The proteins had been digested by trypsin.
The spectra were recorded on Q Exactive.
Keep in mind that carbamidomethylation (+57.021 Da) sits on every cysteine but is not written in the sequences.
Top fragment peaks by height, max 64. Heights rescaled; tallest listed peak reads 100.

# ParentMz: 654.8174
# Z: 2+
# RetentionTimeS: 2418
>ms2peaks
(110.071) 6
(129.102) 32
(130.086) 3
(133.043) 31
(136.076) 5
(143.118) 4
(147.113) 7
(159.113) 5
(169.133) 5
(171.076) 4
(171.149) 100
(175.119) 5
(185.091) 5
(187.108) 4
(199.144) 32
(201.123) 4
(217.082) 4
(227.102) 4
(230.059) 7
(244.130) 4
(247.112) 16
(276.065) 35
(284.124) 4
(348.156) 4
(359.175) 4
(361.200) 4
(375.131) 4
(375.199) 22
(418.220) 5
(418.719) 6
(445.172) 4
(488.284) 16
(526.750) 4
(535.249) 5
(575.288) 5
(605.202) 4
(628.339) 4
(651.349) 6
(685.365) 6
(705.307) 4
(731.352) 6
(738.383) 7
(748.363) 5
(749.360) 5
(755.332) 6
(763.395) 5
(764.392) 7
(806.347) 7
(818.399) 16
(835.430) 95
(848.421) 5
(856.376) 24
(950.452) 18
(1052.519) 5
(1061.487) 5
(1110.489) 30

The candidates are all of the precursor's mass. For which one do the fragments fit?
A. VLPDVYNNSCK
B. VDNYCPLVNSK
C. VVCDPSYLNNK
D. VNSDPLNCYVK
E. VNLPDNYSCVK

Option C: VVCDPSYLNNK. Matches among the b and y ions: 1 for A, 1 for B, 11 for C, 1 for D and 1 for E.

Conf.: confident
Interpreted peaks: a2 = 171.149 | y7 = 835.430 | internal CD = 276.065 | y1-H2O = 129.102 | b2 = 199.144 | Imm-C(cam) = 133.043 | y9 = 1110.489 | y3 = 375.199 | y8 = 950.452 | y4 = 488.284 | y7-NH3 = 818.399 | y6 = 738.383 | y1 = 147.113 | y7 2+ M+1 = 418.719 | y5 = 651.349 | y7 2+ = 418.220 | Imm-Y = 136.076 | internal PSYLN = 575.288 | internal PS = 185.091 | internal VCD = 375.131 | internal PSY = 348.156 | y2-NH3 = 244.130 | b3 = 359.175 | y1-NH3 = 130.086